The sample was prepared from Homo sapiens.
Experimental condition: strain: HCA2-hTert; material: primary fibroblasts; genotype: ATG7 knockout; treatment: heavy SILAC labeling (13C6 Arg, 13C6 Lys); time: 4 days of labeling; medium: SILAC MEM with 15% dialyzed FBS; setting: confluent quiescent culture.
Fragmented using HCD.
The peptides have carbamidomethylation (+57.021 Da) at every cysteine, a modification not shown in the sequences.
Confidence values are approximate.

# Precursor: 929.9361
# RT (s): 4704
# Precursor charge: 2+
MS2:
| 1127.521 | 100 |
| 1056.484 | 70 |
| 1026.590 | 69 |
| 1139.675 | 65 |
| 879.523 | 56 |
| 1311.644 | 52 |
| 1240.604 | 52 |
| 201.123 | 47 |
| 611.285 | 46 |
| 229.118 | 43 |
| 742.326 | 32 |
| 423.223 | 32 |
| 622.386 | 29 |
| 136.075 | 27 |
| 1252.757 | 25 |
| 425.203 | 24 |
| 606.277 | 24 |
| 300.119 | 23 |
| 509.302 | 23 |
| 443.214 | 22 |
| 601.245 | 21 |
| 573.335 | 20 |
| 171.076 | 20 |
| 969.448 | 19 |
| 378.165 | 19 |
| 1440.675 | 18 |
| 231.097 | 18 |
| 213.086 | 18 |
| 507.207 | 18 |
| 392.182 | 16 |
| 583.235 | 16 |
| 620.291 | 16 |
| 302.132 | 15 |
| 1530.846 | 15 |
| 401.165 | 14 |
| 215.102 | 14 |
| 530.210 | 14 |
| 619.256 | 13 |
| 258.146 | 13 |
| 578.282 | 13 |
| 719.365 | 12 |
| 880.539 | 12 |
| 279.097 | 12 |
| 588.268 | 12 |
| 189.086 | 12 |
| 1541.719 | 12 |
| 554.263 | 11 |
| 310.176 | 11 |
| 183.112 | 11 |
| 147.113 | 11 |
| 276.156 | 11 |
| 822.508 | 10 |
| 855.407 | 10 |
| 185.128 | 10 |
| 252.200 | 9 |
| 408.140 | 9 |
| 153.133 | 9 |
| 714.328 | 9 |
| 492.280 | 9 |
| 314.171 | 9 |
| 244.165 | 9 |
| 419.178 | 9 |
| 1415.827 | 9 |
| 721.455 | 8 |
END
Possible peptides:
* STETEALASNLMGMFEK (prob. 99%)
Modifications: none; Precursor neutral mass: 1857.858 Da
Fragment assignments:
147.113 → y1
171.076 → b2-H2O
185.128 → int. AL
189.086 → b2
213.086 → int. TE-H2O
231.097 → int. TE
258.146 → y2-H2O
276.156 → y2
300.119 → b3-H2O
302.132 → int. TEA
314.171 → int. EAL
401.165 → b4-H2O
419.178 → b4
423.223 → y3
530.210 → b5-H2O
554.263 → y4
601.245 → b6-H2O
611.285 → y5
619.256 → b6
714.328 → b7-H2O
742.326 → y6
855.407 → y7
969.448 → y8
1056.484 → y9
1127.521 → y10
1240.604 → y11
1311.644 → y12
1440.675 → y13
1541.719 → y14